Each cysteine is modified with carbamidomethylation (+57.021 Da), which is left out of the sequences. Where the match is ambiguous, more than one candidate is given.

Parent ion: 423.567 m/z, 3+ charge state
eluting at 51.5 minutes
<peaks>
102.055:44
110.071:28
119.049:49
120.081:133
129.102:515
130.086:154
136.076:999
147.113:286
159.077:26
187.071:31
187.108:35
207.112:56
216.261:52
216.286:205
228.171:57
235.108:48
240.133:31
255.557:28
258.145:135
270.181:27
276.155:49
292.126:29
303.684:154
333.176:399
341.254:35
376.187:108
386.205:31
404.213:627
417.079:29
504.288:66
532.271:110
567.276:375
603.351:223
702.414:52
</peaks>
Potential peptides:
* VKLFDVYAGEK (confidence 0.99)
Molecular formula: C60H93N13O17 | Calculated mass: 1267.6812 Da | Matched intensity: 84% | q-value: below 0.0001 | From protein: Phenylalanine--tRNA ligase beta subunit (pheT, Q8CWX2) | Position in protein: 745-755 | Observed mass: 1267.679 Da | Order taken from the database: V1-K2, F4-D5
Peak annotations: imm(E) = 102.055 | imm(F) = 120.081 | y1-18 = 129.102 | y1-17 = 130.086 | imm(Y) = 136.076 | y1 = 147.113 | internal GE-28 = 159.077 | internal GE = 187.071 | internal YA-28 = 207.112 | b2 = 228.171 | internal YA = 235.108 | y2-18 = 258.145 | y2 = 276.155 | internal YAG = 292.126 | y3 = 333.176 | b3 = 341.254 | internal LFD = 376.187 | y4-18 = 386.205 | y4 = 404.213 | y5 = 567.276 | b5 = 603.351 | b6 = 702.414

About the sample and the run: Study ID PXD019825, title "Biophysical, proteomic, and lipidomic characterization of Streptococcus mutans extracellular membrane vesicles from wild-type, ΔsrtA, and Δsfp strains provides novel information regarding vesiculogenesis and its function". Organism of origin: Streptococcus mutans serotype C. Experimental condition: material: cytoplasmic membrane; medium: Terleckyj defined medium; genotype: wild type. Proteolytic enzyme: trypsin. What were the spectra measured on? Q Exactive HF.